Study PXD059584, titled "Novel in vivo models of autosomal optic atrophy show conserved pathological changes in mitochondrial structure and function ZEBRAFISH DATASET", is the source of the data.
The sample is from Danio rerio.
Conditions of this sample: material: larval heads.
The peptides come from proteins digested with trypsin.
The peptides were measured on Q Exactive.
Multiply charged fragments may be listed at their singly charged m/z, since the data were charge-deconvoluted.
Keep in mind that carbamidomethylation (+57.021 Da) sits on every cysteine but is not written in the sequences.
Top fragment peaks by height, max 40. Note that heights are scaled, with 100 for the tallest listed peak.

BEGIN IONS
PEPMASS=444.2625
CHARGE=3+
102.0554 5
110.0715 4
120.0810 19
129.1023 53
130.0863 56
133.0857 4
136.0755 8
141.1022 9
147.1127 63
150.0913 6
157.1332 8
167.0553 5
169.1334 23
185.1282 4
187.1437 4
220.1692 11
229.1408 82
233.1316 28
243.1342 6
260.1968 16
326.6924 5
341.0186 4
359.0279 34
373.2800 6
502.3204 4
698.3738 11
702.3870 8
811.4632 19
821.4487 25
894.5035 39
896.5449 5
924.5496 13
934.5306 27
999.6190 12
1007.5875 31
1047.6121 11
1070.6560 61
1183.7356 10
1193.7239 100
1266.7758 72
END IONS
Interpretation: M(+15.99)LALRDIELLK
Confidence: 99%
Also possible: n/a
Modifications: oxidation on M1 | Theoretical neutral mass: 1329.7690 Da | Error: -2.5 ppm | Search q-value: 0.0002 | Protein match: Vitellogenin 3, phosvitinless isoform X1 (vtg3, A0AC58GPD5) | Residues: 268-278 | Precursor neutral mass: 1329.766 Da | Order taken from the database: L4-I7
Annotated peaks:
102.06  imm E
129.10  y1-H2O+
130.09  y1-NH3+
147.11  y1+
187.14  y3++
233.13  a2+
260.20  y2+
373.28  y3+
502.32  y4+
894.50  b8-CH4SO+
999.62  y8+
1007.59  b9-CH4SO+
1070.66  y9+
1183.74  y10+